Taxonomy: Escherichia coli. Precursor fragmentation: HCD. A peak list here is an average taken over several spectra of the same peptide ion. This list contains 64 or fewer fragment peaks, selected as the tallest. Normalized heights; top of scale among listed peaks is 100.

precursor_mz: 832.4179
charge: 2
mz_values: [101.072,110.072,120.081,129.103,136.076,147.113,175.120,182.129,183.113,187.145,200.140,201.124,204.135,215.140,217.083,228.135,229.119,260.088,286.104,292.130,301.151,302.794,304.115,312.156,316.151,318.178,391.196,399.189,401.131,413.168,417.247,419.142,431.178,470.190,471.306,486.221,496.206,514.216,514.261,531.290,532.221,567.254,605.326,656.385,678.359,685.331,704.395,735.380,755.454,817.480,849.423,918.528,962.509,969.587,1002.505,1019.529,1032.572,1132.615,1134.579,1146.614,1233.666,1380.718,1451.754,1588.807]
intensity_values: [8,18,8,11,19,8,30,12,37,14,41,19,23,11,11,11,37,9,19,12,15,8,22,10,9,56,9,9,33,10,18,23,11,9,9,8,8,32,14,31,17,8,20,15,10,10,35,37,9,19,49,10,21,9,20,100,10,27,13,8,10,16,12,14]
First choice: IDSDTLGLNGFNVNGK (99%)
Modified residues: none
Calculated mass: 1662.8213 Da
Matched intensity: 61%
Order not shown by the fragments: I1-D2
Ion assignments: 120.081 [immonium F], 129.103 [y1-18], 147.113 [y1], 187.145 [internal-TL-28], 200.140 [internal-LN-28], 201.124 [a2], 204.135 [y2], 215.140 [internal-TL], 217.083 [internal-DT], 228.135 [internal-LN], 229.119 [b2], 286.104 [internal-SDT-18], 301.151 [y3-17], 304.115 [internal-SDT], 316.151 [b3], 318.178 [y3], 413.168 [b4-18], 417.247 [y4], 419.142 [internal-DSDT], 431.178 [b4], 514.216 [b5-18], 514.261 [y5-17], 531.290 [y5], 678.359 [y6], 735.380 [y7], 849.423 [y8], 962.509 [y9], 1002.505 [y10-17], 1019.529 [y10], 1132.615 [y11], 1233.666 [y12]